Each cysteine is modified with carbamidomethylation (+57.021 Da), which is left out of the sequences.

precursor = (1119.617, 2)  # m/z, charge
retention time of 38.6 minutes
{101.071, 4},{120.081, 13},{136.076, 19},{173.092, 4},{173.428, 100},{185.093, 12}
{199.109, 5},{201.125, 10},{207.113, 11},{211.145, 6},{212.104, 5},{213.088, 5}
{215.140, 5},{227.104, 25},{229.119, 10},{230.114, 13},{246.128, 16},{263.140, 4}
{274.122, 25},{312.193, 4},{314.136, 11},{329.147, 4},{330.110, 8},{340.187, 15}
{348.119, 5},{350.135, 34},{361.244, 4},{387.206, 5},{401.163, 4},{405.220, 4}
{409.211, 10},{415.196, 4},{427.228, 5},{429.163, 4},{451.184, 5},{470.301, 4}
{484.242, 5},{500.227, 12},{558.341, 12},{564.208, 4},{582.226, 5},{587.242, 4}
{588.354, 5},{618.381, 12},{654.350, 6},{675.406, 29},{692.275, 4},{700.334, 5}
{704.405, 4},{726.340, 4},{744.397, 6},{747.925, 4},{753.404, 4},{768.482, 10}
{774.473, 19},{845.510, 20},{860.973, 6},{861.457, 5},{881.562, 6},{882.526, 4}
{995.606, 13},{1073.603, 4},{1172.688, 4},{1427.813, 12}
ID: IPLPHPLINPTVDSPEICLI (prob. 90%)
Molecular formula: C103H168N24O29S | Matched intensity: 12% | Bond coverage: 9 of 19 | Observed mass: 2237.219 Da | Cleavage: one end was not made by the enzyme | Residues whose order the peaks leave open: I1-P2, L3-H5, P6-L7, P10-D13, P15-E16, C18-I20
Identified fragments:
- 405.220: y3+
- 744.397: y6+
- 211.145: b2+
- 558.341: b5+
- 768.482: b7+
- 881.562: b8+
- 995.606: b9+
- 704.405: b13++
- 747.925: b14++
- 860.973: b16++
- 387.206: y3-H2O+
- 588.354: b11-H2O++

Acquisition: The analysed material came from Arabidopsis thaliana. Conditions of this sample: strain: T87 cell line; material: cultured cells; genotype: stably expressing 3xFLAG-10xHis-NRPE1 and GFP; extract: anti-FLAG affinity purified Pol V complex; medium: JPL3 medium. Proteolytic enzyme: trypsin. How were the spectra acquired? On Q Exactive, using HCD.